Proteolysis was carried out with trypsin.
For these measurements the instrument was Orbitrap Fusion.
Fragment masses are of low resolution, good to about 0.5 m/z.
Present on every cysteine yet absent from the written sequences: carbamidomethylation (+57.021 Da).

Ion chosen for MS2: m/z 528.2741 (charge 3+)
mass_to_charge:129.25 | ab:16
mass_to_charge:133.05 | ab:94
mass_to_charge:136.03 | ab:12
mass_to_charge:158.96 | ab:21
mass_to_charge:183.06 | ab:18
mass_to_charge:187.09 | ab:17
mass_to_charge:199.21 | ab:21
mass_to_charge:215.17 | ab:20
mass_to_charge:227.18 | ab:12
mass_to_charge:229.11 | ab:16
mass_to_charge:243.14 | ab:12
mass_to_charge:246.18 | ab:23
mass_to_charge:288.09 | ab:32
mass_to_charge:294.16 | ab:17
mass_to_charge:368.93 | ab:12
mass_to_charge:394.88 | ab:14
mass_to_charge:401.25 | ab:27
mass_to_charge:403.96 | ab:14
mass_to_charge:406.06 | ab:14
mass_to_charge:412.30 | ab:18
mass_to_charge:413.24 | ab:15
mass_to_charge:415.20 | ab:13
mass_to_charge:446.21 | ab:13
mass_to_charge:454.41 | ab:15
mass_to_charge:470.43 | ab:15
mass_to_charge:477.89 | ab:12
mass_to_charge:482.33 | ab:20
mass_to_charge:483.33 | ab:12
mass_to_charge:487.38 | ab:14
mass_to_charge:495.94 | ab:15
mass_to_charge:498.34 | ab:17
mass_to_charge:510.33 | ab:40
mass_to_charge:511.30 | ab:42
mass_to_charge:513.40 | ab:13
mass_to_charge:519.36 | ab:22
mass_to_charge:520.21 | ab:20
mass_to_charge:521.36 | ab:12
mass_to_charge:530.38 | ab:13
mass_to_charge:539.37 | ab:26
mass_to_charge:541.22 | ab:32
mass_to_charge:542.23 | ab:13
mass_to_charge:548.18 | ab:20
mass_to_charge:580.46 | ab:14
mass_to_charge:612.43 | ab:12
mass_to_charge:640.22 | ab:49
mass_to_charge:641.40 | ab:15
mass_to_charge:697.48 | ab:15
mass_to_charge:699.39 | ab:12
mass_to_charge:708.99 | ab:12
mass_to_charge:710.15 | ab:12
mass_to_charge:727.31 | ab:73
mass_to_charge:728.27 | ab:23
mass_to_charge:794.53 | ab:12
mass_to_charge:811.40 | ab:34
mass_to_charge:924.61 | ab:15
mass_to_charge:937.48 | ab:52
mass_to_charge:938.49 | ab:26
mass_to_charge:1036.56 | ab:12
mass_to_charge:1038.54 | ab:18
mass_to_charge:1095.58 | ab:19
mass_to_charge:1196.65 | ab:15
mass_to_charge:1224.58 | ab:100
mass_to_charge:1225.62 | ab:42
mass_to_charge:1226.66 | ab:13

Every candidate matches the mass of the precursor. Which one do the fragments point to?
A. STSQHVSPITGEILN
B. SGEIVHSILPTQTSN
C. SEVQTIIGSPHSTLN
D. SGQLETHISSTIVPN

The answer is A.

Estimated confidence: 99%
Marked peaks: 133.05 = y1+, 229.11 = y2-NH3+, 246.18 = y2+, 539.37 = b11-H2O++, 541.22 = b5+, 542.23 = b5+ iso1, 548.18 = b11++, 640.22 = b6+, 641.40 = b6+ iso1, 727.31 = b7+, 728.27 = b7+ iso1, 937.48 = b9+, 938.49 = b9+ iso1, 1038.54 = b10+, 1095.58 = b11+, 1224.58 = b12+, 1225.62 = b12+ iso1